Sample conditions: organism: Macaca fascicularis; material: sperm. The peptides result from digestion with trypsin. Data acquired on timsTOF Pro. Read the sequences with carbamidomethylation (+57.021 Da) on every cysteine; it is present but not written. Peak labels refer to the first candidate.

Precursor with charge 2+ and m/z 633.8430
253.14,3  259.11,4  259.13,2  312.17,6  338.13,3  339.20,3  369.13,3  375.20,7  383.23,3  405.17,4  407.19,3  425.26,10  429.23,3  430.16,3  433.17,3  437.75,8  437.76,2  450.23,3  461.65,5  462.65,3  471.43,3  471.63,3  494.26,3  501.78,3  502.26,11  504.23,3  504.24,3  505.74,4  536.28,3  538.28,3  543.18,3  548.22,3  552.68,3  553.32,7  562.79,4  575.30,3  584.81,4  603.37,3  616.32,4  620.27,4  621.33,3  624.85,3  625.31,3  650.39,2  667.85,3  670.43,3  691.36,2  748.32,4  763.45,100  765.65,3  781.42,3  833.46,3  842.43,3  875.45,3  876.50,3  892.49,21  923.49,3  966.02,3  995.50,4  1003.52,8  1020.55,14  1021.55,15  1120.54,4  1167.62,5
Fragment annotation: y2 at 312.17 | int. PIQ at 339.20 | b3 at 375.20 | y3 at 425.26 | y7-H2O++ at 437.75 | y8-H2O++ at 501.78 | y8-NH3++ at 502.26 | b4 at 504.24 | y4-NH3 at 536.28 | b9-NH3++ at 538.28 | y4 at 553.32 | y9-H2O++ at 575.30 | prec-H2O++ at 624.85 | y6 at 763.45 | b7 at 842.43 | y7-NH3 at 875.45 | y7 at 892.49 | y8-NH3 at 1003.52 | y8 at 1020.55 | y8 isotope at 1021.55 | y9 at 1167.62
Possible sequences:
* VFQEPIQLHR - very strong
Modified residues: none; Molecular formula: C58H91N17O15; Monoisotopic mass: 1265.6881 Da; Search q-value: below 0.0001; Order not fixed by the main ion series: P5-I6, H9-R10